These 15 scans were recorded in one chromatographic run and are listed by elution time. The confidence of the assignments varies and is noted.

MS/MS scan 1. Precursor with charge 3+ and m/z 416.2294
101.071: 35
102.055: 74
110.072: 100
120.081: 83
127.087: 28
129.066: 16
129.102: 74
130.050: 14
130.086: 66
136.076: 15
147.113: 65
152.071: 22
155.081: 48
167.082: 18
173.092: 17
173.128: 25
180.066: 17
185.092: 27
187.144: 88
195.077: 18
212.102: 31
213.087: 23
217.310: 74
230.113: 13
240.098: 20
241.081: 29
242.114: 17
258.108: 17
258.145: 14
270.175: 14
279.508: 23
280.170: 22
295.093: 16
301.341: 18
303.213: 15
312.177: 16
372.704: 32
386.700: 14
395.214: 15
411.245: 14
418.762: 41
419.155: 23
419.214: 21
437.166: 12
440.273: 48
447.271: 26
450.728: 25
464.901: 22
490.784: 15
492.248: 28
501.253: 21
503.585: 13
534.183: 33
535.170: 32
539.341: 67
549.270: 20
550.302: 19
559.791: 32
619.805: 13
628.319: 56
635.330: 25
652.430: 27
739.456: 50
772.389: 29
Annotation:
y1	147.113
y9^2	550.302
b5	635.330
b6	772.389
b6^2	386.700
b7^2	450.728
b8^2	501.253
y1-H2O	129.102
y1-NH3	130.086
b8-H2O^2	492.248
immonium Q	101.071
immonium H	110.072
immonium F	120.081
Sequence: FSRIMHQTVK
Reliability: firm, 99%
Not ruled out: none
Bonds covered: 6 of 9
Organism: Mus musculus
Residues the ladder does not order: S2-M5

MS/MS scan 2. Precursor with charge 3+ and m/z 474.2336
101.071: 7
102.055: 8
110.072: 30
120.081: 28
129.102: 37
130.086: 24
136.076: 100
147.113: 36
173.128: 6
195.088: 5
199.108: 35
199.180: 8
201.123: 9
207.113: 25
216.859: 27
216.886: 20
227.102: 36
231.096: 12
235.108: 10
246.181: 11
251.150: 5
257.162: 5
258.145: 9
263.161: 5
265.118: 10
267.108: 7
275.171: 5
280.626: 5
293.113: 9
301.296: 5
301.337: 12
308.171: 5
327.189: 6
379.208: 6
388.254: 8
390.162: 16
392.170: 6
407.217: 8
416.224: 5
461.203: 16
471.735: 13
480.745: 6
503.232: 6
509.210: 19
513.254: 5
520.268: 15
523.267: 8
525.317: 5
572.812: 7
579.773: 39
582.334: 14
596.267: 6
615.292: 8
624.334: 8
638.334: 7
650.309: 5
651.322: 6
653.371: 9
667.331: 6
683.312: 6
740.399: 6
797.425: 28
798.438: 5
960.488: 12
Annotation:
y1	147.113
y2	275.171
y3	388.254
y4	525.317
y4^2	263.161
y5	582.334
y6	653.371
y6^2	327.189
y7	740.399
y8	797.425
y9	960.488
y9^2	480.745
b2	227.102
b3	390.162
b4	461.203
y1-H2O	129.102
y1-NH3	130.086
y2-H2O	257.162
y2-NH3	258.145
a2	199.108
internal GH	195.088
internal YA-CO	207.113
internal YA	235.108
internal HL	251.150
internal EY-CO	265.118
internal EY	293.113
internal GHL	308.171
internal HLQ	379.208
immonium Q	101.071
immonium E	102.055
immonium H	110.072
immonium Y	136.076
Sequence: PEYAYGSAGHLQK
Reliability: firm, 99%
Not ruled out: none
Bonds covered: 11 of 12
Organism: Mus musculus
Residues the ladder does not order: P1-E2

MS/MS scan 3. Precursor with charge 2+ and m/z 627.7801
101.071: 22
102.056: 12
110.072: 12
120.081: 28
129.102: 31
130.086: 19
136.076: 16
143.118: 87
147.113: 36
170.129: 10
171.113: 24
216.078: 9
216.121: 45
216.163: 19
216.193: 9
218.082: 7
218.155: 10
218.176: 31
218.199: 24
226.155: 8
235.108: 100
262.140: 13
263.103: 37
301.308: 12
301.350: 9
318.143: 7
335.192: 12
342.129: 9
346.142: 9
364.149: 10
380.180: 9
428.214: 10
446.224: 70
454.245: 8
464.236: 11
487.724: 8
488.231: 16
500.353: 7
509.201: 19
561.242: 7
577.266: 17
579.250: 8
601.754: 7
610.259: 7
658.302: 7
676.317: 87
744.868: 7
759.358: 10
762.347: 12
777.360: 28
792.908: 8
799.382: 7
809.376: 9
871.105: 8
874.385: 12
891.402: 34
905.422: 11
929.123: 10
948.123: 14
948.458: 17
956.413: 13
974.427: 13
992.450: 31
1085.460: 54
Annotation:
y1	147.113
y3	335.192
y4	464.236
y6	676.317
y7	777.360
y8	891.402
y9	992.450
b2	263.103
b3	364.149
y1-H2O	129.102
y1-NH3	130.086
y4-H2O	446.224
y6-H2O	658.302
y7-H2O	759.358
y7-H2O^2	380.180
y8-NH3	874.385
y9-H2O^2	487.724
b3-H2O	346.142
a2	235.108
internal PDE	342.129
immonium E	102.056
immonium F	120.081
Sequence: N(+0.98)FTNTPDESTK
Reliability: firm, 98%
Not ruled out: none
Bonds covered: 7 of 10
Organism: Mus musculus
Residues the ladder does not order: N1-F2, P6-D7, S9-T10

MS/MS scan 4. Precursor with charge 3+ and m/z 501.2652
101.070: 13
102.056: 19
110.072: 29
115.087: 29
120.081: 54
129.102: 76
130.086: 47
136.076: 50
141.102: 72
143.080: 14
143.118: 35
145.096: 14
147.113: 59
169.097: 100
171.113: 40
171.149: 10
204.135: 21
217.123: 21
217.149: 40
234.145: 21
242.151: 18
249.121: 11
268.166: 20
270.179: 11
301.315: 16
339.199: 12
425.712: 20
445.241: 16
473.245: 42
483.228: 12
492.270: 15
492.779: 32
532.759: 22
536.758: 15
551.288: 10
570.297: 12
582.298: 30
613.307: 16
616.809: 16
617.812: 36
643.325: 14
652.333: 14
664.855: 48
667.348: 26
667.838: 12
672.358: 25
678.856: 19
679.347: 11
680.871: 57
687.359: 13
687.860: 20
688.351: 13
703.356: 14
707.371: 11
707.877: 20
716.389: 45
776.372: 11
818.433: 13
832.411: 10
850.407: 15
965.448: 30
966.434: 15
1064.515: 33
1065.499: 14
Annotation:
y1	147.113
y2	234.145
y6	679.347
y8^2	425.712
y9	965.448
y9^2	483.228
y10	1064.515
y10^2	532.759
y11^2	582.298
y12^2	617.812
y13^2	667.348
b2	169.097
b3	268.166
b4	339.199
y1-H2O	129.102
y1-NH3	130.086
y8-H2O	832.411
a2	141.102
internal AVA	242.151
internal VAV	270.179
Sequence: PAVAVVDNGRGMTSK
Reliability: firm, 99%
Not ruled out: none
Bonds covered: 9 of 14
Organism: Mus musculus
Residues the ladder does not order: P1-A2, N8-G9, R10-T13

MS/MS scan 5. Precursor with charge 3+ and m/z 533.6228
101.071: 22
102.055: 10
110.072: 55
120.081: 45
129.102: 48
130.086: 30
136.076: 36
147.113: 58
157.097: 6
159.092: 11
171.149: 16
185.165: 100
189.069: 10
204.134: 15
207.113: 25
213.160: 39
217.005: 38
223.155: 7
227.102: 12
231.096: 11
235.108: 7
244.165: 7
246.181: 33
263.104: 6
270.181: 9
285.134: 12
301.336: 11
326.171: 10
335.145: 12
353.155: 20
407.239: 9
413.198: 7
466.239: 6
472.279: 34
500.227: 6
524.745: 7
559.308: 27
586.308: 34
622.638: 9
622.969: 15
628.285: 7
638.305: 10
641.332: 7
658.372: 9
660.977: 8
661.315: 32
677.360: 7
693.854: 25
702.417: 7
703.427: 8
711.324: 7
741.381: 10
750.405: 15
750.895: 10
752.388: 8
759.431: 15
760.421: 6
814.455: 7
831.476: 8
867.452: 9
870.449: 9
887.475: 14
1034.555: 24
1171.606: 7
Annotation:
y1	147.113
y2	246.181
y4	472.279
y5	559.308
y6	658.372
y7	759.431
y8	887.475
y9	1034.555
y10	1171.606
y10^2	586.308
y12^2	693.854
y13^2	750.405
b2	213.160
y1-H2O	129.102
y1-NH3	130.086
y8-NH3	870.449
y11-H2O^2	641.332
y13-H2O^2	741.381
a2	185.165
internal PE	227.102
internal HF	285.134
internal PEV	326.171
internal SQH-H2O	335.145
internal SQH	353.155
internal LSQH	466.239
internal SQHF	500.227
immonium Q	101.071
immonium E	102.055
immonium H	110.072
immonium F	120.081
Sequence: VLSQHFQTVSPEVK
Reliability: firm, 99%
Not ruled out: none
Bonds covered: 11 of 13
Organism: Mus musculus
Residues the ladder does not order: S3-Q4, P11-E12

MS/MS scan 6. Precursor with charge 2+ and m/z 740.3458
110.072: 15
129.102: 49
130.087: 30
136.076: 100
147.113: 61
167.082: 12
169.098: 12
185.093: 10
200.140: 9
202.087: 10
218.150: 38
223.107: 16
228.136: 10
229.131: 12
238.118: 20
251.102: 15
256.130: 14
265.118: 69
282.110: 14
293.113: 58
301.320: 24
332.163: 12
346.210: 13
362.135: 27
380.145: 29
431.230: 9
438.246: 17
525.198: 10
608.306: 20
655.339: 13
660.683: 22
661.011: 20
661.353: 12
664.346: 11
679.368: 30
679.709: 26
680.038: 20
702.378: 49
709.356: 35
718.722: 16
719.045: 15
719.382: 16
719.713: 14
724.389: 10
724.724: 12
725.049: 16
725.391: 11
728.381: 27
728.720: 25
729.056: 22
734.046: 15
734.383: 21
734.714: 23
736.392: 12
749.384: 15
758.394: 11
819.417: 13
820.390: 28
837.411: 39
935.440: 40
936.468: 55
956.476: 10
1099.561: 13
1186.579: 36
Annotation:
y1	147.113
y6	608.306
y7	709.356
y8	837.411
y11	1186.579
b2	293.113
b3	380.145
y1-H2O	129.102
y1-NH3	130.087
y8-NH3	820.390
b3-H2O	362.135
b4-H2O	525.198
a2	265.118
internal VQ-CO	200.140
internal SY-CO	223.107
internal VQ	228.136
internal SY	251.102
immonium Y	136.076
Sequence: YESYVQTGCTSLK with an M+1 precursor
Reliability: firm, 99%
Not ruled out: none
Bonds covered: 6 of 12
Organism: Mus musculus
Residues the ladder does not order: Y1-E2, Y4-V5, G8-L12

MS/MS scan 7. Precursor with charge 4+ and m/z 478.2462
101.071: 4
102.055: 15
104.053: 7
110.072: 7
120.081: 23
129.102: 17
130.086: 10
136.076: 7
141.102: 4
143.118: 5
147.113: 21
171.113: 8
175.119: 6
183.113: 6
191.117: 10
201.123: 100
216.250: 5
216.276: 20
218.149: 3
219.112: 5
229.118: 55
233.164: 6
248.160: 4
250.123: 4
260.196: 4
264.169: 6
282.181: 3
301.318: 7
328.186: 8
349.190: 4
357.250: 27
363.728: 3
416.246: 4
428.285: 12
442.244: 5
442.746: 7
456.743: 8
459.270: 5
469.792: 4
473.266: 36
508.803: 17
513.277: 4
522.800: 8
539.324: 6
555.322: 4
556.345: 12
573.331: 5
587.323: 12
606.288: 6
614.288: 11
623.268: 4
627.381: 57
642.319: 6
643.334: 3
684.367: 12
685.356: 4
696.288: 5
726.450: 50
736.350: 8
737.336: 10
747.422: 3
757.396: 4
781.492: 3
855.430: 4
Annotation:
y1	147.113
y2	218.149
y3	349.190
y5	606.288
y6	737.336
b7^2	473.266
b8^2	522.800
b9^2	587.323
y1-H2O	129.102
y1-NH3	130.086
y2-NH3	201.123
a1	101.071
immonium E	102.055
immonium M	104.053
immonium Y	136.076
Sequence: QRRLLYN(+0.98)VEMEQMAK
Reliability: tentative, 50%
Not ruled out: Q(+0.98)RRLLYNVEMEQMAK, speculative, 35%
Organism: Mus musculus

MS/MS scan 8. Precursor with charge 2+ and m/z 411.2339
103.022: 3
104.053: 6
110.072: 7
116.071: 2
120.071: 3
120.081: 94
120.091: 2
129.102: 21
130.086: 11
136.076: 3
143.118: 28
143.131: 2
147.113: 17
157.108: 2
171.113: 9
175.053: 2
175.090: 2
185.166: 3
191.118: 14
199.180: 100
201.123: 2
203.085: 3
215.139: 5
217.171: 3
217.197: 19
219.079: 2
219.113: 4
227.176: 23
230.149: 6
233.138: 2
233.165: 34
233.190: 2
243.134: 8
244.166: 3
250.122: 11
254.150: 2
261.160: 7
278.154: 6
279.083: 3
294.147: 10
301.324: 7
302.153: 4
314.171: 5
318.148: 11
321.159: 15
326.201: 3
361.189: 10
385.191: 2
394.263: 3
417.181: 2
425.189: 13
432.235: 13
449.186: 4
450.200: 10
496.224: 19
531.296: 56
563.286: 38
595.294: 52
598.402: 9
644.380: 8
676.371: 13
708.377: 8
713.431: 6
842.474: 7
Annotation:
y1	147.113
y2	294.147
y3	425.189
y4	496.224
y5	595.294
y6	708.377
b2	227.176
y1-H2O	129.102
y1-NH3	130.086
y2-CH4SO	230.149
y3-CH4SO	361.189
y5-CH4SO	531.296
y6-CH4SO	644.380
a2	199.180
internal VAM	302.153
internal VAMM(+15.99)	449.186
immonium M	104.053
Sequence: LIVAMM(+15.99)K
Reliability: tentative, 55%
Not ruled out: LIVAM(+15.99)MK, tentative, 45%
Organism: Mus musculus

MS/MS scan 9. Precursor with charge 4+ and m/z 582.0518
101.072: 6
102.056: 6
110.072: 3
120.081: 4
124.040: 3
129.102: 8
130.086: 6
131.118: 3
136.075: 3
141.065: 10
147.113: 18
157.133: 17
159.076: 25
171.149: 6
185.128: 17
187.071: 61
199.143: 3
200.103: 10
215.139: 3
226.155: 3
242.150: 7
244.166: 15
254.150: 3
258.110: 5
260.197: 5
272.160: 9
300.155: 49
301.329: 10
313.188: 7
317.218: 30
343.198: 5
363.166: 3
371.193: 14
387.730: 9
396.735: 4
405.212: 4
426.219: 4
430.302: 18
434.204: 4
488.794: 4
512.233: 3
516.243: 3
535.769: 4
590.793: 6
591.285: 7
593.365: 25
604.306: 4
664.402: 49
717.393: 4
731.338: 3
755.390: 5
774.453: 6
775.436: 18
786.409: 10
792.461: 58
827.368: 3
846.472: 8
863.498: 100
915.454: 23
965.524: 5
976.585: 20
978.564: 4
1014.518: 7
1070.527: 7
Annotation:
y1	147.113
y2	244.166
y7	755.390
y10	1070.527
y10^2	535.769
b2	185.128
b8	786.409
b9	915.454
b10	1014.518
y1-H2O	129.102
y1-NH3	130.086
y2-H2O	226.155
y11-H2O^2	590.793
y11-NH3^2	591.285
a2	157.133
immonium Q	101.072
immonium E	102.056
immonium H	110.072
Sequence: ALARATSDEVLQSDLSAHCIPK
Reliability: good, 90%
Not ruled out: none
Bonds covered: 8 of 21
Organism: Mus musculus
Residues the ladder does not order: A1-L2, A3-D8, L11-Q12, S13-L15, S16-I20

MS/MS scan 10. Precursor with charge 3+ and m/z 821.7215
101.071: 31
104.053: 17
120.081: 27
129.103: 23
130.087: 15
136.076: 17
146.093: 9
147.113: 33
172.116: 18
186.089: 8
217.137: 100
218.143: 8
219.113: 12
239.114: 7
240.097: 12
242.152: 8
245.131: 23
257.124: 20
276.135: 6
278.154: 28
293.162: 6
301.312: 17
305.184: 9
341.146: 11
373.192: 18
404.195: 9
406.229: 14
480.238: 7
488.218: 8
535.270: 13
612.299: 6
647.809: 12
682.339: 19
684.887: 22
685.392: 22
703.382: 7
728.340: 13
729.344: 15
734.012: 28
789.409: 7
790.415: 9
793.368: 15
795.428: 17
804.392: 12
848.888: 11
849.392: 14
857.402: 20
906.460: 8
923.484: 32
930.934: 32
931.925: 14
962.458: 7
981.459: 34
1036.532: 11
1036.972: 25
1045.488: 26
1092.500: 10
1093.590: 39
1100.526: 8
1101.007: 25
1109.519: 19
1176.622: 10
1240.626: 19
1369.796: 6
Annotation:
y1	147.113
y2	278.154
y4	480.238
y10^2	612.299
y11^2	647.809
y12^2	729.344
y13^2	793.368
y14^2	857.402
y15^2	930.934
y16^2	981.459
y17^2	1045.488
y18^2	1109.519
b2	245.131
b3	373.192
y1-H2O	129.103
y1-NH3	130.087
y14-NH3^2	848.888
y17-NH3^2	1036.972
y18-NH3^2	1101.007
b13-H2O^2	789.409
a2	217.137
internal IQ	242.152
internal QQ	257.124
internal FQ	276.135
internal FQQ	404.195
immonium Q	101.071
immonium M	104.053
immonium F	120.081
immonium Y	136.076
y14-NH3^2+i	849.392
Sequence: MIQQTFQQYASLREEECVMK with an M+1 precursor
Reliability: firm, 99%
Not ruled out: none
Bonds covered: 12 of 19
Organism: Mus musculus
Residues the ladder does not order: M1-I2, S11-E16, C17-V18

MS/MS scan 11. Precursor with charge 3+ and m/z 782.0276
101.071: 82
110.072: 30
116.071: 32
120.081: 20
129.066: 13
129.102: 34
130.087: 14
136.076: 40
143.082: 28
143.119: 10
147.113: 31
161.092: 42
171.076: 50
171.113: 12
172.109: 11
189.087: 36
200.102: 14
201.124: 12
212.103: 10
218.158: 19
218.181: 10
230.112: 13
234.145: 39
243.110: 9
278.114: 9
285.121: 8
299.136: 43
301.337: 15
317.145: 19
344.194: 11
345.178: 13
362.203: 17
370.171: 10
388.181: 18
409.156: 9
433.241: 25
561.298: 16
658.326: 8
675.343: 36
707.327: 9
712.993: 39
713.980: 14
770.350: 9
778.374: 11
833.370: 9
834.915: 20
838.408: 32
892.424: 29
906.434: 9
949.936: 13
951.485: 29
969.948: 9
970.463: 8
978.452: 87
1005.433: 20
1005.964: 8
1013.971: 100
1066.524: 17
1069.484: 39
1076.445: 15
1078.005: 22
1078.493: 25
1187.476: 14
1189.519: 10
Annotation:
y1	147.113
y2	234.145
y3	362.203
y4	433.241
y5	561.298
y6	675.343
y7	838.408
y8	951.485
y9	1066.524
y13^2	778.374
y14^2	834.915
y15^2	892.424
y16^2	949.936
y17^2	978.452
y18^2	1013.971
y19^2	1078.005
b2	189.087
b3	317.145
b4	388.181
y1-H2O	129.102
y1-NH3	130.087
y3-H2O	344.194
y3-NH3	345.178
y17-NH3^2	969.948
y19-NH3^2	1069.484
b2-H2O	171.076
b3-H2O	299.136
b4-H2O	370.171
a2	161.092
internal AG	129.066
internal QA-CO	172.109
internal QA	200.102
internal TQ-H2O	212.103
internal TQ	230.112
internal NQ	243.110
internal YN	278.114
immonium Q	101.071
immonium Y	136.076
Sequence: STQAGDDLMRCVDLYNQAQSK with an M+1 precursor
Reliability: firm, 99%
Not ruled out: none
Bonds covered: 16 of 20
Organism: Mus musculus
Residues the ladder does not order: S1-T2, M9-V12

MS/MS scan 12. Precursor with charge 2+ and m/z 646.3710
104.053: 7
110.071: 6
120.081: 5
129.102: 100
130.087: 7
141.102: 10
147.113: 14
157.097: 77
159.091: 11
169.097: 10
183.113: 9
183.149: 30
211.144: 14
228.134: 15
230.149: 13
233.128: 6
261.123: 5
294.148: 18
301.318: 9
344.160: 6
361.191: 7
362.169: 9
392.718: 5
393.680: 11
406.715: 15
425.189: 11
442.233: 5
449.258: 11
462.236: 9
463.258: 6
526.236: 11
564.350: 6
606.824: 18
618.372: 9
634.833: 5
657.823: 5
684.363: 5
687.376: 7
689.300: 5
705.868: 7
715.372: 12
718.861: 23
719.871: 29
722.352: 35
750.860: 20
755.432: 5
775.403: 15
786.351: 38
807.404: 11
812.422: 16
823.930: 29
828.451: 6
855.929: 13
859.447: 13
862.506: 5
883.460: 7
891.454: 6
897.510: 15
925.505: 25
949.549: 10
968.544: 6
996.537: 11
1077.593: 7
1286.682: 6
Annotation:
y4	564.350
y7	862.506
y8	949.549
y9	1077.593
Sequence: ITQSNAILRYI
Reliability: tentative, 45%
Not ruled out: ITQSNAILRYL, speculative, 25%

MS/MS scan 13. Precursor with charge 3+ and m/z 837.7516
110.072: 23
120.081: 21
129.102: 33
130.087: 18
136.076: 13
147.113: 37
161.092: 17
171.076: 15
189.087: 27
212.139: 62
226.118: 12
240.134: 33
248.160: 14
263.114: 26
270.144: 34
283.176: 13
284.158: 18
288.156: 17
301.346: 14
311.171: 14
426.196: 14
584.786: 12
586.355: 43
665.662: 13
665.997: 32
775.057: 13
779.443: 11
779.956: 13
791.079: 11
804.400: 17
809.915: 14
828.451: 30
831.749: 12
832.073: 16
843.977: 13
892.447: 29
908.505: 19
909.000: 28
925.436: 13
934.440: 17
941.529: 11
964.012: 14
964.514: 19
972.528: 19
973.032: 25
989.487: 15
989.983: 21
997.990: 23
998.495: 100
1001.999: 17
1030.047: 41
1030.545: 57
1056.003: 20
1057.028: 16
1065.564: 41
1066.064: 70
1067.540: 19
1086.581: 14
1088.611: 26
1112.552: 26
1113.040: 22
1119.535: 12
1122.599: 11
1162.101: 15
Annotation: -
Sequence: none found

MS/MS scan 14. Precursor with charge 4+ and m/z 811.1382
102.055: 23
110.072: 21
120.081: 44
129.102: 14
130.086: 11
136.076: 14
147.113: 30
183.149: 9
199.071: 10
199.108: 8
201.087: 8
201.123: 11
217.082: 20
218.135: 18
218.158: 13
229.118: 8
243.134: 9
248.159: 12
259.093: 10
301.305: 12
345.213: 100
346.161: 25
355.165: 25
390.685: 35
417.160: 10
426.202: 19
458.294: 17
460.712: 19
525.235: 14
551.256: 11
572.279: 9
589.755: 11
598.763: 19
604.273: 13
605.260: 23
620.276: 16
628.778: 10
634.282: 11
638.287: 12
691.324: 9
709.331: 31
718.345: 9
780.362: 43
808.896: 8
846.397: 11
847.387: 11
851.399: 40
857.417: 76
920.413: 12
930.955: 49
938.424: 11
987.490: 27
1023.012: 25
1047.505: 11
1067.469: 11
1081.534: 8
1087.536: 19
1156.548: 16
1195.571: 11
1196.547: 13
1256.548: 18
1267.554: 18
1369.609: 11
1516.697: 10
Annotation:
y1	147.113
y2	248.159
y3	345.213
y4	458.294
y13^2	808.896
y14^2	857.417
y15^2	930.955
y16^2	987.490
y17^2	1023.012
y18^2	1087.536
y20^2	1195.571
b5	551.256
b6	638.287
b7	709.331
b7^2	355.165
b8	780.362
b8^2	390.685
b9	851.399
b9^2	426.202
b10	938.424
b11	1067.469
b12^2	598.763
b13	1267.554
b13^2	634.282
y1-H2O	129.102
y1-NH3	130.086
b6-H2O	620.276
b7-H2O	691.324
b7-H2O^2	346.161
b10-H2O	920.413
b10-H2O^2	460.712
b11-H2O^2	525.235
b12-H2O^2	589.755
internal SE-H2O	199.071
internal PT	199.108
internal EA	201.087
internal VE-CO	201.123
internal SE	217.082
internal VE	229.118
internal EI	243.134
internal EE	259.093
internal ASEE	417.160
immonium E	102.055
immonium H	110.072
immonium F	120.081
immonium Y	136.076
Sequence: HVEGQSAAASEEALFPFCREPSYFEIPTK with an M+1 precursor
Reliability: firm, 99%
Not ruled out: none
Bonds covered: 16 of 28
Organism: Mus musculus
Residues the ladder does not order: H1-Q5, F17-E25

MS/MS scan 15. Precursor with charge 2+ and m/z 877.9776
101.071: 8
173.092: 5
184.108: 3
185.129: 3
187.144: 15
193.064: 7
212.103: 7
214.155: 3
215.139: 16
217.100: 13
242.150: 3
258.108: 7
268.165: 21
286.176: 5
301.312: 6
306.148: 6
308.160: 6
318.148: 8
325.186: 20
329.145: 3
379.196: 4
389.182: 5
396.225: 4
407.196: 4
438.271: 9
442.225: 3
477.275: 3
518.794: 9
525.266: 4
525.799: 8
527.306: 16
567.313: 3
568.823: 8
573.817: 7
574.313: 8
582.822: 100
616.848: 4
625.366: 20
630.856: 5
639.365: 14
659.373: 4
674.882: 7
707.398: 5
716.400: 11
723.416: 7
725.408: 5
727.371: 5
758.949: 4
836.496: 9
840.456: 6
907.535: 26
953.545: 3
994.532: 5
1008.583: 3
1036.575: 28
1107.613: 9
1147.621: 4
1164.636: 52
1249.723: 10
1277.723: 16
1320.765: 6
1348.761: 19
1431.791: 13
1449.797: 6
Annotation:
y2	193.064
y3	306.148
y4	407.196
b2	212.103
b3	325.186
b4	438.271
b5	567.313
b6	723.416
b7	836.496
b8	907.535
b9	1036.575
b9^2	518.794
b10	1164.636
b10^2	582.822
b11	1277.723
b11^2	639.365
b12	1348.761
b12^2	674.882
b13	1449.797
b13^2	725.408
y4-H2O	389.182
b3-NH3	308.160
b10-NH3	1147.621
b10-H2O^2	573.817
b10-NH3^2	574.313
b11-NH3^2	630.856
b13-H2O	1431.791
b13-H2O^2	716.400
a2	184.108
a9	1008.583
a11	1249.723
a12	1320.765
internal AT	173.092
internal LA	185.129
internal TL-CO	187.144
internal QI-CO	214.155
internal TL	215.139
internal LC	217.100
internal QI	242.150
internal EQ	258.108
internal IAT-H2O	268.165
internal IAT	286.176
internal TLC	318.148
internal AEQ	329.145
immonium Q	101.071
Sequence: NPILERLAEQIATLCA
Reliability: firm, 99%
Not ruled out: none
Bonds covered: 13 of 15
Organism: Mus musculus
Residues the ladder does not order: N1-P2, C15-A16

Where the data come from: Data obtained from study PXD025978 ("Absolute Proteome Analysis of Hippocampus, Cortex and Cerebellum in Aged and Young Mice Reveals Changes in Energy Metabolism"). Sample: Mus musculus. Brain regions lysed in SDS; MED FASP digestion with LysC then trypsin without cysteine alkylation; LC-MS/MS on Q Exactive HF; MaxQuant analysis with total protein approach quantification. Sample conditions: strain: C57BL/10J; extract: SDS lysate, MED FASP LysC and trypsin digest. For digestion, trypsin was used. Spectra were recorded on Q Exactive HF using HCD fragmentation.